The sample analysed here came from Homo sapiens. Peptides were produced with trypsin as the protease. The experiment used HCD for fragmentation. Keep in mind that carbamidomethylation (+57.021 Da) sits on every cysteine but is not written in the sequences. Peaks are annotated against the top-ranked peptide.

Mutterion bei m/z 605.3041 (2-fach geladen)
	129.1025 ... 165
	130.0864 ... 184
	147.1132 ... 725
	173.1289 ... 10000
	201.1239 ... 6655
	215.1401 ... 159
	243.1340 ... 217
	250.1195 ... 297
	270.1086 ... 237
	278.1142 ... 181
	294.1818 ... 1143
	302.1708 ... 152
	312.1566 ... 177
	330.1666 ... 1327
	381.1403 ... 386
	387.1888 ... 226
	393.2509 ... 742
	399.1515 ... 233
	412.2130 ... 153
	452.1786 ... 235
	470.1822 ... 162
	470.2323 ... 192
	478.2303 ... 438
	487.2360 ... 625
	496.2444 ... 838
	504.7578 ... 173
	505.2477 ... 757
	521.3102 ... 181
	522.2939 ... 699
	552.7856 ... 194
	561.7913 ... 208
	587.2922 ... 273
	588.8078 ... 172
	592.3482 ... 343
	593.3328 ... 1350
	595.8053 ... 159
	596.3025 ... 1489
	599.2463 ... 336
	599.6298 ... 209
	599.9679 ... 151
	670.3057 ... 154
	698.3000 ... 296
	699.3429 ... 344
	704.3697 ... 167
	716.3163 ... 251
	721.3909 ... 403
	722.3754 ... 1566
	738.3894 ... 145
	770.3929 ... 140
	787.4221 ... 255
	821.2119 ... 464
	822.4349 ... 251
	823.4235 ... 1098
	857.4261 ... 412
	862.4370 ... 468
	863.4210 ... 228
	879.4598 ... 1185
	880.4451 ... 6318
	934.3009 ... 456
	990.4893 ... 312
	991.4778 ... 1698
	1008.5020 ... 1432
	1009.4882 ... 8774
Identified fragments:
- 147.11: y1+
- 294.18: y2+
- 393.25: y3+
- 522.29: y4+
- 593.33: y5+
- 722.38: y6+
- 823.42: y7+
- 412.21: y7++
- 880.45: y8+
- 1009.49: y9+
- 505.25: y9++
- 561.79: y10++
- 201.12: b2+
- 330.17: b3+
- 387.19: b4+
- 129.10: y1-H2O+
- 130.09: y1-NH3+
- 704.37: y6-H2O+
- 862.44: y8-H2O+
- 863.42: y8-NH3+
- 991.48: y9-H2O+
- 496.24: y9-H2O++
- 552.79: y10-H2O++
- 312.16: b3-H2O+
- 670.31: b7-H2O+
- 173.13: a2+
- 302.17: a3+
- 596.30: p-H2O++
- 215.14: internal-LE-CO
- 243.13: internal-LE
Peptide: SLEGTEAQ[+0.9840]VFK
Match confidence: very strong, 99%
PTMs: deamidation on Q8
Elemental formula: C53H84N12O20
Calculated mass: 1208.5925 Da
Precursor error: +1.0 ppm
Backbone bonds with an ion: 10 of 10
Organism: Homo sapiens
Neutral mass: 1208.594 Da
Order not fixed by the main ion series: none